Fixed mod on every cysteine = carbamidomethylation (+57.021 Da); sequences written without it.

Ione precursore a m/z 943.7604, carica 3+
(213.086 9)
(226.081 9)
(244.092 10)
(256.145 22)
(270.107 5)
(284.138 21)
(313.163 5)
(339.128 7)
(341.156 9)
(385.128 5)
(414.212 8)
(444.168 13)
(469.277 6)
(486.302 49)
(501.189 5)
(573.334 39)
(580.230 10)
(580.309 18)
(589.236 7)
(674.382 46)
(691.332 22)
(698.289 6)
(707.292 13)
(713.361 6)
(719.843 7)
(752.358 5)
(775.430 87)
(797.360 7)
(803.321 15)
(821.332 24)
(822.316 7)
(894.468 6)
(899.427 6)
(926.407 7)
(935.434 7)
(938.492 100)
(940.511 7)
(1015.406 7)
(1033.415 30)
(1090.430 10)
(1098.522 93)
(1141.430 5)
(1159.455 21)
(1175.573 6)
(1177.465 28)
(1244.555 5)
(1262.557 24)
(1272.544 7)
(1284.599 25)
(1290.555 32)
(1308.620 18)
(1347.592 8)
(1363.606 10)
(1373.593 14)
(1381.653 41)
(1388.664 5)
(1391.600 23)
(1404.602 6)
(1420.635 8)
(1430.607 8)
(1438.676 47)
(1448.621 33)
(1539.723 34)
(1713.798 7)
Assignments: 486.302 y4+; 573.334 y5+; 674.382 y6+; 775.430 y7+; 938.492 y8+; 1098.522 y9+; 1284.599 y10+; 1381.653 y11+; 691.332 y11++; 1438.676 y12+; 719.843 y12++; 1539.723 y13+; 244.092 b2+; 707.292 b5+; 821.332 b6+; 1033.415 b8+; 1090.430 b9+; 1177.465 b10+; 589.236 b10++; 1290.555 b11+; 1391.600 b12+; 1448.621 b13+; 469.277 y4-NH3+; 226.081 b2-H2O+; 803.321 b6-H2O+; 1015.406 b8-H2O+; 1159.455 b10-H2O+; 580.230 b10-H2O++; 1272.544 b11-H2O+; 1373.593 b12-H2O+; 1430.607 b13-H2O+; 1262.557 a11+; 1363.606 a12+; 213.086 internal-PD; 256.145 internal-PW-CO; 270.107 internal-PDG; 284.138 internal-PW; 444.168 internal-PWC; 501.189 internal-GPWC
Putative peptide: ENFCRNPDGSITGPWCYTTSPTLR [firm]
PTMs: only the fixed ones; Formula: C121H181N35O40S2; Theoretical neutral mass: 2828.2646 Da; Bonds covered: 16 of 23; Source protein: Prothrombin (F2, P00735); Organism: Bos taurus; Measured neutral mass: 2828.259 Da

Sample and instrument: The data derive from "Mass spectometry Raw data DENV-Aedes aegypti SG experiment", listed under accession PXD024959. Organisms in this study: Aedes aegypti and Dengue virus. The study looks for Aedes aegypti salivary gland proteins that bind dengue virus particles. Sucrose-purified DENV2 virions were incubated with or without salivary gland extract, re-purified on a sucrose gradient and analysed by LC-MS/MS in three biological replicates. Candidate binders were then tested by RNAi in cells and mosquitoes. The digest was prepared with trypsin.